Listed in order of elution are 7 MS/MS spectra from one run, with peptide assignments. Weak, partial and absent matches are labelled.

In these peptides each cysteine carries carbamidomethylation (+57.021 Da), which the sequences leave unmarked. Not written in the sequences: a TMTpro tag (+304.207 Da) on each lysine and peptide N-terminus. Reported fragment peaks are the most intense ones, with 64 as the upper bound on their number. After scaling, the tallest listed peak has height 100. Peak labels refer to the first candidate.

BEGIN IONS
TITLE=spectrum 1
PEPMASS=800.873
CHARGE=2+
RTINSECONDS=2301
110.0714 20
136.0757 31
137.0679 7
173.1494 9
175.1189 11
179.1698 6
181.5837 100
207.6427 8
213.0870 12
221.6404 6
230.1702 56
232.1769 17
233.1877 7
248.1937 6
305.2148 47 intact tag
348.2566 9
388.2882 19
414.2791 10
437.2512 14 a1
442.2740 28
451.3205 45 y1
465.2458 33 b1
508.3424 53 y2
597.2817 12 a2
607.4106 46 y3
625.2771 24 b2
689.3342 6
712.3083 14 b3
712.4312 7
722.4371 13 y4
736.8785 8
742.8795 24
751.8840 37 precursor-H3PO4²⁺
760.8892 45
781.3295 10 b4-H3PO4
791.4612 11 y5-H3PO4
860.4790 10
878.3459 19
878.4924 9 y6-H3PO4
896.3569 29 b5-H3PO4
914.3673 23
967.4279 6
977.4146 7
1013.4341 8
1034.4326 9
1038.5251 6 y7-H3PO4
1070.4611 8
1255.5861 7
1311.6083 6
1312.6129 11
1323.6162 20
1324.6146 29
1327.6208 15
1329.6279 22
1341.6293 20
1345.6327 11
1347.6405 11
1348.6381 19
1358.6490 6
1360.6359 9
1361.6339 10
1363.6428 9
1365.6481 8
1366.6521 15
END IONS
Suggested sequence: CCSS(ph)DVGK - 99%

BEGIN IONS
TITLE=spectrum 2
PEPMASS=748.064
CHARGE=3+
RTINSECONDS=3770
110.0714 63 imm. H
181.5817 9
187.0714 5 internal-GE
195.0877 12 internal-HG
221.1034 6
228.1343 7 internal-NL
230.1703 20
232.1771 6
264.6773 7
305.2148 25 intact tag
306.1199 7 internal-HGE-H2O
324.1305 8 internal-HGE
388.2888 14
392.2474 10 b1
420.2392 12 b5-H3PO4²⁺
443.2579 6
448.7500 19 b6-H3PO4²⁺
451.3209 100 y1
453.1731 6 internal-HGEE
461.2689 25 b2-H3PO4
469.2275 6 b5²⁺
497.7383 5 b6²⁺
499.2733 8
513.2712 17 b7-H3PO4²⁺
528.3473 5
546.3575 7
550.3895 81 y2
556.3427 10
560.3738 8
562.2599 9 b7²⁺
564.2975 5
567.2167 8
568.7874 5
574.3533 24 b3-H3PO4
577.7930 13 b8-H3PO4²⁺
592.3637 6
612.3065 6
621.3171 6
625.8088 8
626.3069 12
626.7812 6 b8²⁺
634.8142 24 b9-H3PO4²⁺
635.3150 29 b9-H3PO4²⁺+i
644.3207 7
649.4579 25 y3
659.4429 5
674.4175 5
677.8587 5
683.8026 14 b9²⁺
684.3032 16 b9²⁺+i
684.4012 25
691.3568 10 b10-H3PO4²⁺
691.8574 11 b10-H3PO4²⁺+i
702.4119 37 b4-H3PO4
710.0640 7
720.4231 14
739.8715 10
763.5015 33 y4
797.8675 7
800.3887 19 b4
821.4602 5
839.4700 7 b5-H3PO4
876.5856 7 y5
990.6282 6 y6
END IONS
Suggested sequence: SS(ph)IQHGEENLNVVK - 90%; alternatively S(ph)SIQHGEENLNVVK - 5%
The peaks do not settle the modification site.

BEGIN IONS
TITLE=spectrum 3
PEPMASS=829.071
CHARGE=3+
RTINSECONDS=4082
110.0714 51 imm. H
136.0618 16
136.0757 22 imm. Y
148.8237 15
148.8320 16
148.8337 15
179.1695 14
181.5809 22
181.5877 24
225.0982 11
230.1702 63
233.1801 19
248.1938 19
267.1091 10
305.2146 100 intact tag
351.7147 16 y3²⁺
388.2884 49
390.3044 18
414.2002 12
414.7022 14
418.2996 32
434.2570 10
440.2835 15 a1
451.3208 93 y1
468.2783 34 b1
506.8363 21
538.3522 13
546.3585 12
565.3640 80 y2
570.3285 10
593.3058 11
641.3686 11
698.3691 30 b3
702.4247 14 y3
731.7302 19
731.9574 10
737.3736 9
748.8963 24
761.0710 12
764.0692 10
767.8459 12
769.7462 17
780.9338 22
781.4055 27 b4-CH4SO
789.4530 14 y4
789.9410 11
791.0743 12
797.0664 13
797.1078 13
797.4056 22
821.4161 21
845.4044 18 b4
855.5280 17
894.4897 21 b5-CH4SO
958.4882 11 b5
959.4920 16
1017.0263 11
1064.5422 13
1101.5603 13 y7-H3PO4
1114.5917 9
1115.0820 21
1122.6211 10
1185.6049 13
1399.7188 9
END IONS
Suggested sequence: YTEM(ox)LLNTS(ph)ENSHNK - 85%; alternatively YTEM(ox)LLNTSENS(ph)HNK - 5%; alternatively YTEM(ox)LLNT(ph)SENSHNK - 5%
The peaks do not settle the modification site.

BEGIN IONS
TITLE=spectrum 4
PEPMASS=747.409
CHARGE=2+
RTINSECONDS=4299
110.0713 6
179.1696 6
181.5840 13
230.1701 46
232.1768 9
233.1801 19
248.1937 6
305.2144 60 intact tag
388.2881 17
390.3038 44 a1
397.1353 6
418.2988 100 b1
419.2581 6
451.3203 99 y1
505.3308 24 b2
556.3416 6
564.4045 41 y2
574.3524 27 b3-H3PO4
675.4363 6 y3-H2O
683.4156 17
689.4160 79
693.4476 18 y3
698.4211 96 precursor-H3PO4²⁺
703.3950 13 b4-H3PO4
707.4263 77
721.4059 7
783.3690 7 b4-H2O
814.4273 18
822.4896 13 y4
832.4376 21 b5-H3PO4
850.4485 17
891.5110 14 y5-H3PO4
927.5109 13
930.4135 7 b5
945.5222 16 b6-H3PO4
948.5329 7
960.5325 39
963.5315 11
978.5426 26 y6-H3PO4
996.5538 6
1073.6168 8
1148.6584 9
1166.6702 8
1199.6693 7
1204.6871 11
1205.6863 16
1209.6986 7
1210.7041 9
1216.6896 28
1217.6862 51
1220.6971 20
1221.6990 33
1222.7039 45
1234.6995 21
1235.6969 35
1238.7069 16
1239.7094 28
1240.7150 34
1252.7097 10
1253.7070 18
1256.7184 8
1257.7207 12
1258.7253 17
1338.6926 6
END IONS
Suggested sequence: LSS(ph)EEIK - 90%

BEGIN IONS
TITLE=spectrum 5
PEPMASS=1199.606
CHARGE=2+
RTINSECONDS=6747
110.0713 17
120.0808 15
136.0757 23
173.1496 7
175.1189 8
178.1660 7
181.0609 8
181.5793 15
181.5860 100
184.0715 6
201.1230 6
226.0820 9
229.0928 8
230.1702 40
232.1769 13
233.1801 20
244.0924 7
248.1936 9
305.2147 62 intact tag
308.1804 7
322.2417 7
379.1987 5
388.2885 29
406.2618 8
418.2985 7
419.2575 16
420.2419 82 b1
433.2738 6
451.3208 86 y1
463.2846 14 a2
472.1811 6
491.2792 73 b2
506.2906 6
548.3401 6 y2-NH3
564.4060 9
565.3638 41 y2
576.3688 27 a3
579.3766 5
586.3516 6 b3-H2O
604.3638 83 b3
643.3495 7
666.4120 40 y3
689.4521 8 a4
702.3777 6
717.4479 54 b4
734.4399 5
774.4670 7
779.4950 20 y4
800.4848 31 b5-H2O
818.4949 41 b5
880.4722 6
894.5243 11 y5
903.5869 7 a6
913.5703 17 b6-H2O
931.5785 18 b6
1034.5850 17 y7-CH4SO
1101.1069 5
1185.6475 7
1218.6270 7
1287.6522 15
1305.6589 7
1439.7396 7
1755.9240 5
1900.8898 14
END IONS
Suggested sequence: DALLTLS(ph)SDGM(ox)DITNK - 60%; alternatively DALLTLSS(ph)DGM(ox)DITNK - 35%
The peaks do not settle the modification site.

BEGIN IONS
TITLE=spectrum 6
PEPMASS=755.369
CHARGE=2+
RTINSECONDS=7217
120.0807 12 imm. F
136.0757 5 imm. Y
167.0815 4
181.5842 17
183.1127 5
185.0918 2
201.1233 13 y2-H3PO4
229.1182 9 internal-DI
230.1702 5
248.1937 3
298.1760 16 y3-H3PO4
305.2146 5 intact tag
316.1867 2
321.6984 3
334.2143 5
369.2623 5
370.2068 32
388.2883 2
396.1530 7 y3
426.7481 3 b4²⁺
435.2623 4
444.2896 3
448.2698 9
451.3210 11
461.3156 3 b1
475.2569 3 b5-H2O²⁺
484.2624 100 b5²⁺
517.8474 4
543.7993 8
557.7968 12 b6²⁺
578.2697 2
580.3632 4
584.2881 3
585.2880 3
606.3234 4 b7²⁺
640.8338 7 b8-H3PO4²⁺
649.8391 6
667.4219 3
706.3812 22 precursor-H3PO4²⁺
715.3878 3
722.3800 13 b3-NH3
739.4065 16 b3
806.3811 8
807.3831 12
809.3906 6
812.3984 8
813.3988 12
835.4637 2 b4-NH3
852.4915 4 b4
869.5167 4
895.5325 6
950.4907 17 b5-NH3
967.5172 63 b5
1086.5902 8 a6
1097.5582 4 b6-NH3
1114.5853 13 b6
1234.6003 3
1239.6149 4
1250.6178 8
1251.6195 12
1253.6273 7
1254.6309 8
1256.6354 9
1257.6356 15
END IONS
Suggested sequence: RYDIDFPS(ph)L - 99%

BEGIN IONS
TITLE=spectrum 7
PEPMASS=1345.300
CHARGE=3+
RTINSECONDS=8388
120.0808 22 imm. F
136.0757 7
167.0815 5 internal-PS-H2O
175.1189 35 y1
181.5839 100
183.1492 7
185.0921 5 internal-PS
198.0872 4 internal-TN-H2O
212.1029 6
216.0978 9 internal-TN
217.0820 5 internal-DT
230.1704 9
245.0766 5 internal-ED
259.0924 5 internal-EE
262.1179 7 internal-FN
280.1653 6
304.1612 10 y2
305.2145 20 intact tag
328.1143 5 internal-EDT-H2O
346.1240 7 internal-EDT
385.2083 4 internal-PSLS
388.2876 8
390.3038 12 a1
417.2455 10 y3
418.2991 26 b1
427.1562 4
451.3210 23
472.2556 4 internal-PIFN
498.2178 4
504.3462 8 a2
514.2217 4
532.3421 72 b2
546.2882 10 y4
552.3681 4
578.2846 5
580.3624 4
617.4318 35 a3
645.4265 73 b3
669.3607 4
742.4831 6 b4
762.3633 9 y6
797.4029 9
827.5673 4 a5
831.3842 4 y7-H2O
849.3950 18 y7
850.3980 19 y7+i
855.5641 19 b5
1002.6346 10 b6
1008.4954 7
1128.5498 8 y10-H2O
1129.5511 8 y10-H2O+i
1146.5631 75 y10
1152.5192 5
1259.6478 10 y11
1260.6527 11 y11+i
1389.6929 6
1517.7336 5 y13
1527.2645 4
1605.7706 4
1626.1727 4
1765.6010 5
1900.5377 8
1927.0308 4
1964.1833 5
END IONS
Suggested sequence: INIPIFNS(ph)QTNTEEDTNNSEELPSLSSEEIER - 50%; alternatively INIPIFNSQTNTEEDTNNS(ph)EELPSLSSEEIER - 15%; alternatively INIPIFNSQT(ph)NTEEDTNNSEELPSLSSEEIER - 10%; alternatively INIPIFNSQTNT(ph)EEDTNNSEELPSLSSEEIER - 5%
The peaks do not settle the modification site.

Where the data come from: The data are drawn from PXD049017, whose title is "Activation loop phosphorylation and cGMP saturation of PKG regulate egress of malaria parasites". The sample was sourced from Plasmodium falciparum 3D7. Conditions of this sample: strain: 3D7; material: schizonts; treatment: compound 2 for 2 h then washout for 15 min; extract: phosphopeptides (SMOAC TiO2 and Fe-NTA), high pH reversed-phase fraction; tmt mix: PKG-GFP control, pkg T695A and pkg T695E lines (rapamycin treated), 3 biological x 2 technical replicates; fraction: 4. Digested with trypsin. Instrument used: Orbitrap Eclipse. Fragmentation used: HCD.